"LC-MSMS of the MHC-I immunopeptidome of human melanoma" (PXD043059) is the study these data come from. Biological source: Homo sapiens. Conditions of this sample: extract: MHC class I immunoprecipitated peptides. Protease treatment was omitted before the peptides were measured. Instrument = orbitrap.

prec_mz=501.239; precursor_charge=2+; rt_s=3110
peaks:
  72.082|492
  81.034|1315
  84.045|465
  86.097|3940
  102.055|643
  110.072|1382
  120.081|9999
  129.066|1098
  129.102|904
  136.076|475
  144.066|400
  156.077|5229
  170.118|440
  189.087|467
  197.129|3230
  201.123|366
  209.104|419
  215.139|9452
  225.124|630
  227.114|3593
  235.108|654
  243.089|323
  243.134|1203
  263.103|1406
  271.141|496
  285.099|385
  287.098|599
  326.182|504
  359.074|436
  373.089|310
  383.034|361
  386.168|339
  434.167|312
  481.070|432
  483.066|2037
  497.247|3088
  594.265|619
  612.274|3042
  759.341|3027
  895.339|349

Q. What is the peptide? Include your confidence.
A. EIFDGNVAH [99%]

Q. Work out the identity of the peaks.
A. 72.082 is immonium V | 84.045 is immonium E-H2O | 86.097 is immonium L/I | 102.055 is a1 | 110.072 is immonium H | 120.081 is immonium F | 156.077 is y1 | 209.104 is y2-H2O | 215.139 is a2 | 225.124 is b2-H2O | 227.114 is y2 | 235.108 is internal FD-CO | 243.134 is b2 | 263.103 is internal FD | 271.141 is internal GNV | 287.098 is internal DGN | 326.182 is y3 | 386.168 is internal DGNV | 434.167 is internal FDGN | 497.247 is y5 | 594.265 is y6-H2O | 612.274 is y6 | 759.341 is y7

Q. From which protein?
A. Utrophin (UTRN, P46939), residues 1655 to 1663.

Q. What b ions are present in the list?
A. b2.

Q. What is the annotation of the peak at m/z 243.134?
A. Peak at m/z 243.134, assigned b2: the first 2 residues (EI), charge 1+.

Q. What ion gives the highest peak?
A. Peak m/z 120.081 -> immonium F: the immonium ion of phenylalanine.